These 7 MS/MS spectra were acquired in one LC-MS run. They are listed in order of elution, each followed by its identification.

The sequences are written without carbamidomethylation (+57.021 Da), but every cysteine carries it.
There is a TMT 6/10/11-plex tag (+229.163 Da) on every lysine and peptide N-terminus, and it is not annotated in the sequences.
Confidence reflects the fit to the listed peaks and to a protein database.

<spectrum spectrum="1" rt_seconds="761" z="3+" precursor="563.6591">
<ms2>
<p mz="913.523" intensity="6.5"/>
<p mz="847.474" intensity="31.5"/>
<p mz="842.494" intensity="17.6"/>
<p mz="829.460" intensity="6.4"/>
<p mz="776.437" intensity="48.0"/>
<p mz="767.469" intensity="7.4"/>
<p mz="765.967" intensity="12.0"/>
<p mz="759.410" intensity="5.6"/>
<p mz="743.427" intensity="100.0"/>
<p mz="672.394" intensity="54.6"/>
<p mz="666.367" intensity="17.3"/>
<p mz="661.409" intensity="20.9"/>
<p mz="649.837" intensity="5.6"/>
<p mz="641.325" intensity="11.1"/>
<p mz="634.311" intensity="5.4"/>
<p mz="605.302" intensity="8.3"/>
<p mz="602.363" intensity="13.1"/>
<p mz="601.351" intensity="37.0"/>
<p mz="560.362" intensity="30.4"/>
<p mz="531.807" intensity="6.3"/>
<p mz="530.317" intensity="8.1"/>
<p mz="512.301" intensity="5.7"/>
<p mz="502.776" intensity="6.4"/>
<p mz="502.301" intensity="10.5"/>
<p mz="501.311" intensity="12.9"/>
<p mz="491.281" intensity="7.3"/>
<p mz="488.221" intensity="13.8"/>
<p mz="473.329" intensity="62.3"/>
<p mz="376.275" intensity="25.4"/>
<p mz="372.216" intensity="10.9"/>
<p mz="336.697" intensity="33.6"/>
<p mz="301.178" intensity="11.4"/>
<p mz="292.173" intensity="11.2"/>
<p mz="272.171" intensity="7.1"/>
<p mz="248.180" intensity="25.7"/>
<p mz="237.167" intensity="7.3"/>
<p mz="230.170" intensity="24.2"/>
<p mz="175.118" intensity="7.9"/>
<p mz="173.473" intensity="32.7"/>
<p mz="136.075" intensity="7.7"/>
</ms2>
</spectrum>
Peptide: GAATAAAVAN[Deamidated]TSPK (confidence 99%)
Identified fragments: 743.427 [b7+], 473.329 [y2+], 672.394 [b6+], 776.437 [y5+], 601.351 [b5+], 847.474 [y6+], 560.362 [y3+], 376.275 [y1+], 230.170 [cleaved tag], 661.409 [y4+], 842.494 [b8+], 666.367 [y12++], 530.317 [b4+], 237.167 [y2++], 272.171 [y3-NH3++], 913.523 [b9+], 829.460 [y6-H2O+], 512.301 [b4-H2O+], 759.410 [y5-NH3+]

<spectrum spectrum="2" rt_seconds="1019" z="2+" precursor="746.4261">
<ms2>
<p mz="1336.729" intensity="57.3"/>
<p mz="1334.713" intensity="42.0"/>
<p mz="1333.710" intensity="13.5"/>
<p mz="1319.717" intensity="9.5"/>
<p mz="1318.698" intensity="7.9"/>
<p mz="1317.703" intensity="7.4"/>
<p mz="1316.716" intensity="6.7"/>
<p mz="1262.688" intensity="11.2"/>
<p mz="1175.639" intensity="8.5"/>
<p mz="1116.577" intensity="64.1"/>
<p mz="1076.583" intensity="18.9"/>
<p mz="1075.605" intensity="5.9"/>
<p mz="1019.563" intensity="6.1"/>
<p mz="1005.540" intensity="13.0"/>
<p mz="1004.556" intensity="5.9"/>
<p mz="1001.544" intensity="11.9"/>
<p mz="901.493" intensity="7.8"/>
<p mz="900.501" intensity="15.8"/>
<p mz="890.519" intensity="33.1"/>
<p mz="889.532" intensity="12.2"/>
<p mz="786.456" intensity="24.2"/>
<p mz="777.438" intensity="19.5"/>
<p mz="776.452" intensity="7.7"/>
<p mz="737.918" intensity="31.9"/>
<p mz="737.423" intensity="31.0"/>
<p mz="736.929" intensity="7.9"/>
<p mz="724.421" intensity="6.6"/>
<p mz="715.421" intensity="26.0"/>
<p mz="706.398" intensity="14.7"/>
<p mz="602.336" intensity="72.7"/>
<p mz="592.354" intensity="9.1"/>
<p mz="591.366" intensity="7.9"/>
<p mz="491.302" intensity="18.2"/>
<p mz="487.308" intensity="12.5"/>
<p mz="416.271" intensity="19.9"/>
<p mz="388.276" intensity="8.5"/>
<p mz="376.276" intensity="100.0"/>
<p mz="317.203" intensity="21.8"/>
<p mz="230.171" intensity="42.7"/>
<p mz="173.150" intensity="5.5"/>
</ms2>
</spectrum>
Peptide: SVADLANTN[Deamidated]K (confidence 99%)
Identified fragments: 376.276 [y1+], 602.336 [b4+], 1116.577 [b9+], 230.171 [cleaved tag], 890.519 [y6+], 737.918 [p-NH3++], 737.423 [p-H2O++], 715.421 [b5+], 786.456 [b6+], 317.203 [b1+], 416.271 [b2+], 777.438 [y5+], 1076.583 [y8+], 491.302 [y2+], 900.501 [b7+], 706.398 [y4+], 1005.540 [y7+], 487.308 [b3+], 1001.544 [b8+], 592.354 [y3+], 1175.639 [y9+], 388.276 [a2+]

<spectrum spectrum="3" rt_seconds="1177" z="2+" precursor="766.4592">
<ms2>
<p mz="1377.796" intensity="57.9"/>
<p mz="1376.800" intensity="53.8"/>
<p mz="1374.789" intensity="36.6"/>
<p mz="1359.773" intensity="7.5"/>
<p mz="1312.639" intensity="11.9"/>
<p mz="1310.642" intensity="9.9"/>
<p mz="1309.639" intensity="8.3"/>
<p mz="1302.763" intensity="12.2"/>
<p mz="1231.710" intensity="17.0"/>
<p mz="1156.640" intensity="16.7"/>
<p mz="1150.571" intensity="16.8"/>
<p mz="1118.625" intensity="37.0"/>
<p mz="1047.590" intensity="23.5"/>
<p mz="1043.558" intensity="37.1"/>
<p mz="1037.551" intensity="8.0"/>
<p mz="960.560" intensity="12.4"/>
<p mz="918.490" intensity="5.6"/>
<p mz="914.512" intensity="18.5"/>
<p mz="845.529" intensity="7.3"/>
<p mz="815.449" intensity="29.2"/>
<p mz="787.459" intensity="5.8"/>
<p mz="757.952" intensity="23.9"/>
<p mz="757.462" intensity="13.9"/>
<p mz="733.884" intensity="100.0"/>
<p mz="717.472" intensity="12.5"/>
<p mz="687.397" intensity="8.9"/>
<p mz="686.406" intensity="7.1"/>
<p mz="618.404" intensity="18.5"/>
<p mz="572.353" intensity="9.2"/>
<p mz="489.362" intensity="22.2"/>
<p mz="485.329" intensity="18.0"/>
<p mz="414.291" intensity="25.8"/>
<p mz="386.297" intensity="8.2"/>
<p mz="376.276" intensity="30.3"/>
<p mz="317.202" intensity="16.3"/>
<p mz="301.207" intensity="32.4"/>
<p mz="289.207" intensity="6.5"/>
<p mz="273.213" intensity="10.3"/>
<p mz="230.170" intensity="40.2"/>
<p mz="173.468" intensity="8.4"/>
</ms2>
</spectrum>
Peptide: AIASN[Deamidated]QVEIK (confidence 95%)
Identified fragments: 230.170 [cleaved tag], 1043.558 [b8+], 1118.625 [y8+], 301.207 [b1+], 376.276 [y1+], 815.449 [b6+], 414.291 [b2+], 757.952 [p-NH3++], 1047.590 [y7+], 489.362 [y2+], 618.404 [y3+], 914.512 [b7+], 485.329 [b3+], 1231.710 [y9+], 1156.640 [b9+], 717.472 [y4+], 960.560 [y6+], 273.213 [a1+], 386.297 [a2+], 845.529 [y5+]

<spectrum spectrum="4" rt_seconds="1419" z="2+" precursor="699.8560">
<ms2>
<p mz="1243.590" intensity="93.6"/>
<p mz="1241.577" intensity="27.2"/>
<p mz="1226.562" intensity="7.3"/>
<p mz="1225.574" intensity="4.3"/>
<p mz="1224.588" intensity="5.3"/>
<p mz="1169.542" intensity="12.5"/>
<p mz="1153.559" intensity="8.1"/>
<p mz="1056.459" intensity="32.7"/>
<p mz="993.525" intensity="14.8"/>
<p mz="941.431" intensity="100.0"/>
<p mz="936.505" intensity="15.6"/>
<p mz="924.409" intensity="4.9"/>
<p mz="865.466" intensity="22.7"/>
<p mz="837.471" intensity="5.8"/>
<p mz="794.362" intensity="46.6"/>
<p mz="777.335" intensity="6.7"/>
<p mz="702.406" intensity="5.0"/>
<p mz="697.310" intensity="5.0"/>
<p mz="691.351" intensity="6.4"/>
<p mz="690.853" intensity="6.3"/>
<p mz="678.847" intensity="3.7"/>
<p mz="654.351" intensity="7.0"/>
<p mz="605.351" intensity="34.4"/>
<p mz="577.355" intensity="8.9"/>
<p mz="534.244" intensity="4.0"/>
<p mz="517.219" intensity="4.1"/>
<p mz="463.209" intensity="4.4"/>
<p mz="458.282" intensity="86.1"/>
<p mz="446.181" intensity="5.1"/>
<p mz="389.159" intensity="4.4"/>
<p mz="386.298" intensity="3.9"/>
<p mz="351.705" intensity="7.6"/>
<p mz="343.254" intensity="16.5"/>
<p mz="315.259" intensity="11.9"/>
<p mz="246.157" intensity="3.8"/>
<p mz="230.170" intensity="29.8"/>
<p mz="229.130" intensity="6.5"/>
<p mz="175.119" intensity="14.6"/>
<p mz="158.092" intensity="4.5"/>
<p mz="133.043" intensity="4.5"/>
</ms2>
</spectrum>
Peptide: LDFPYAGCAR (confidence 99%)
Identified fragments: 941.431 [y8+], 458.282 [b2+], 794.362 [y7+], 605.351 [b3+], 1056.459 [y9+], 230.170 [cleaved tag], 865.466 [b5+], 343.254 [b1+], 936.505 [b6+], 993.525 [b7+], 175.119 [y1+], 315.259 [a1+], 577.355 [a3+], 1153.559 [b8+], 777.335 [y7-NH3+], 229.130 [y2-NH3+], 691.351 [p-H2O++ M+1], 690.853 [p-H2O++], 837.471 [a5+], 1224.588 [b9+], 446.181 [y4-NH3+], 697.310 [y6+], 702.406 [b4+], 924.409 [y8-NH3+], 133.043 [C(cam) immonium], 158.092 [y1-NH3+], 463.209 [y4+], 389.159 [y3-NH3+], 517.219 [y5-NH3+], 534.244 [y5+], 246.157 [y2+]

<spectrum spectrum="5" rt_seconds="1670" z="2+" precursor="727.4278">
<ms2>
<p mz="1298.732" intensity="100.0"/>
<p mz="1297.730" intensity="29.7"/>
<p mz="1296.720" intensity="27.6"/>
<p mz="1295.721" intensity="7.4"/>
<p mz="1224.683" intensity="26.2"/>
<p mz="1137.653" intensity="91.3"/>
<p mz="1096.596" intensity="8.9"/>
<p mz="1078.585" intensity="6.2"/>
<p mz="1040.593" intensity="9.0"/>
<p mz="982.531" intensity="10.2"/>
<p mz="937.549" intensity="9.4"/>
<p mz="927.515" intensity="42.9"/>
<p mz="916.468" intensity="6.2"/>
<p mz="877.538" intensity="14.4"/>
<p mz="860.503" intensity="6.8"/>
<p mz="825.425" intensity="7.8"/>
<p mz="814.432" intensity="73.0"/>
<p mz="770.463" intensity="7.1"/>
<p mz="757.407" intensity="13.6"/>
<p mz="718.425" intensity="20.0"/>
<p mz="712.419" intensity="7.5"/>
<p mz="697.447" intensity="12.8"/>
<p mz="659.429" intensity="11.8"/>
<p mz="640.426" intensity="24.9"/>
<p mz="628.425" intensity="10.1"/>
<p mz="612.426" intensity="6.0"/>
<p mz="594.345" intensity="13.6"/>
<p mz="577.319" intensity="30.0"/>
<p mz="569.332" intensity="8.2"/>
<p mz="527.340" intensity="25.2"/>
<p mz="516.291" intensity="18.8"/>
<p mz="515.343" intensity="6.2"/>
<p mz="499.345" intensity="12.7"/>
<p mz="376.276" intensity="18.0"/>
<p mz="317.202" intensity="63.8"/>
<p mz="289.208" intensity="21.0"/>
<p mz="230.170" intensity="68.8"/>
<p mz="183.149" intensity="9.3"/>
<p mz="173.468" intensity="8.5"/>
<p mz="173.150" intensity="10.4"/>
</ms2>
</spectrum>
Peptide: SPILGYW[Dioxidation]K (confidence 90%)
Identified fragments: 1137.653 [y7+], 814.432 [y4+], 230.170 [cleaved tag], 317.202 [b1+], 927.515 [y5+], 577.319 [y2-NH3+], 527.340 [b3+], 640.426 [b4+], 289.208 [a1+], 718.425 [p-H2O++], 376.276 [y1+], 594.345 [y2+], 757.407 [y3+], 697.447 [b5+], 499.345 [a3+], 1040.593 [y6+], 569.332 [y7++], 860.503 [b6+], 1078.585 [b7+], 612.426 [a4+]

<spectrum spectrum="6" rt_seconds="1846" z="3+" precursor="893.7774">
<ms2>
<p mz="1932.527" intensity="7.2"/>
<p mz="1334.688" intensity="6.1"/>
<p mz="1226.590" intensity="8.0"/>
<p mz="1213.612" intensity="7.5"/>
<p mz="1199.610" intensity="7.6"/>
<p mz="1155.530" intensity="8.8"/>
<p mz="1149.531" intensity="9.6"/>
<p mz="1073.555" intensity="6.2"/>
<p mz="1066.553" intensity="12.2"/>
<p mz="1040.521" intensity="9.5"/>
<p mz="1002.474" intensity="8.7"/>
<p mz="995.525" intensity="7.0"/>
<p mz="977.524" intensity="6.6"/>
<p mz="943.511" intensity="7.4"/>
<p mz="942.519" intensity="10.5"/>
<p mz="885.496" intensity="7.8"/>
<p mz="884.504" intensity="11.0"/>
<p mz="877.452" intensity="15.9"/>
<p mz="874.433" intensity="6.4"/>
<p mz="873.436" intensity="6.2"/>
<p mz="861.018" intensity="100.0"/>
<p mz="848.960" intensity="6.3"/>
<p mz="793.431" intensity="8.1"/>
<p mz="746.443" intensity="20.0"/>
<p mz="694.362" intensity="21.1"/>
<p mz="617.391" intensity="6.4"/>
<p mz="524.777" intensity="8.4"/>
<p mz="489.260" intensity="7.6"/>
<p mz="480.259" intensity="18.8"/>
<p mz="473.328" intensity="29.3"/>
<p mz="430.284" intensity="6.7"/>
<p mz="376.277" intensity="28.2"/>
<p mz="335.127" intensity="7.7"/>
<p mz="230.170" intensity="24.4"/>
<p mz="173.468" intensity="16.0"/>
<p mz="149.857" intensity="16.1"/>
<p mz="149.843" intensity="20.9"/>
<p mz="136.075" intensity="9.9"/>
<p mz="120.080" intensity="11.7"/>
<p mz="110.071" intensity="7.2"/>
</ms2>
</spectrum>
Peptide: TFTDVTTAVATDAN[Deamidated]YFADQQLR isolated at M+1 (confidence 85%)
Identified fragments: 230.170 [cleaved tag], 694.362 [b4+], 877.452 [y7+], 1066.553 [b8+], 120.080 [F immonium], 136.075 [Y immonium], 1040.521 [y8+], 1155.530 [y9+], 793.431 [b5+], 1226.590 [y10+], 995.525 [b7+], 977.524 [b7-H2O+]

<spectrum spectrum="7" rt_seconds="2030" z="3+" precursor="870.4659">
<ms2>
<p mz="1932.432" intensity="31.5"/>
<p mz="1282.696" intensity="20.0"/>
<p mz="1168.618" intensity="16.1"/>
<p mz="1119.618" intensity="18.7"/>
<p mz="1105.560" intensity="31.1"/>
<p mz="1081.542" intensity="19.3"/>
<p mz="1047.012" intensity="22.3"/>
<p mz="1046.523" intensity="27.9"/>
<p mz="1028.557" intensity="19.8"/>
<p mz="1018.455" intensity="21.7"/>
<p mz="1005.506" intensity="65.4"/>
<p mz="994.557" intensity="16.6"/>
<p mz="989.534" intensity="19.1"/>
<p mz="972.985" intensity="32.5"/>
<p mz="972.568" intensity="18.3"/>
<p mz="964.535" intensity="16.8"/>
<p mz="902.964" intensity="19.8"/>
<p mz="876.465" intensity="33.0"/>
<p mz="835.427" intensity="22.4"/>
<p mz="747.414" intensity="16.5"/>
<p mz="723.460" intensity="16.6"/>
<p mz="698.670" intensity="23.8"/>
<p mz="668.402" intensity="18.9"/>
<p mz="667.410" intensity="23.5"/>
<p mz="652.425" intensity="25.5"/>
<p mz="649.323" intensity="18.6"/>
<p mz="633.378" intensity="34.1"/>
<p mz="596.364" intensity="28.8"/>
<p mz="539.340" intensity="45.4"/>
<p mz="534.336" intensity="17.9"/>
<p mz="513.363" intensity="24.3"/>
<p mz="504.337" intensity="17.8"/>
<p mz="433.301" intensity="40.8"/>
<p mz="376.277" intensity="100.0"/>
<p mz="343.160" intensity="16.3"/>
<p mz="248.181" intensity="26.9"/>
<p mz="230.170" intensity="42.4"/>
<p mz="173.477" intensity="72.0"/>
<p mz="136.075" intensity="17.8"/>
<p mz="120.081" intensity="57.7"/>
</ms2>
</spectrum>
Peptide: VLAPTFNFYGTDDQSAIYK isolated at M+1 (confidence 99%)
Identified fragments: 376.277 [y1+], 120.081 [F immonium], 539.340 [y2+], 230.170 [cleaved tag], 652.425 [y3+], 513.363 [b3+], 1282.696 [b9+], 1119.618 [b8+], 972.568 [b7+], 136.075 [Y immonium], 723.460 [y4+], 1168.618 [y8+]

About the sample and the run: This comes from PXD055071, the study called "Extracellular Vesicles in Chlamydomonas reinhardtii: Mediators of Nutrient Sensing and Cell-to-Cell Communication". The sample was obtained from Chlamydomonas reinhardtii. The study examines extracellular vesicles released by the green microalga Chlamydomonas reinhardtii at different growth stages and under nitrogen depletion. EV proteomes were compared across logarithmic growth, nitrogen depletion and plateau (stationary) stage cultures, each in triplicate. Sample details: material: extracellular vesicles from culture medium. Cleaved with trypsin. Instrument = Orbitrap Fusion; fragmentation = HCD.